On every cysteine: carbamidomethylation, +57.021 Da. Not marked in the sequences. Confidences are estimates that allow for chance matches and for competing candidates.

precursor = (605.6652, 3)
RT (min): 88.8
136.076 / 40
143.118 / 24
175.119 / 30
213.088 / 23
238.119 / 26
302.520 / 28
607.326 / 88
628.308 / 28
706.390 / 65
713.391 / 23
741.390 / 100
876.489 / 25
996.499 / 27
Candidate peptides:
  DLRDAGIPTGLVTMSLR, probability 90%
Mods: none
Formula: C77H135N23O25S
Precursor error: +1.0 ppm
Share of listed intensity explained: 73%
Bond coverage: 7 of 16
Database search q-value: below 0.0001
Order not fixed by the main ion series: D1-G6, P8-T9, T13-L16
Peak assignments: y1 = 175.12, y5 = 607.33, y6 = 706.39, y8 = 876.49, b6 = 628.31, b7 = 741.39, b10 = 996.50, a7 = 713.39

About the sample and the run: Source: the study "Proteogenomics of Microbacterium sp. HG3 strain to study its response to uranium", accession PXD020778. Species of origin: Microbacterium sp. The proteins had been digested by trypsin. Mass spectrometer: Q Exactive HF.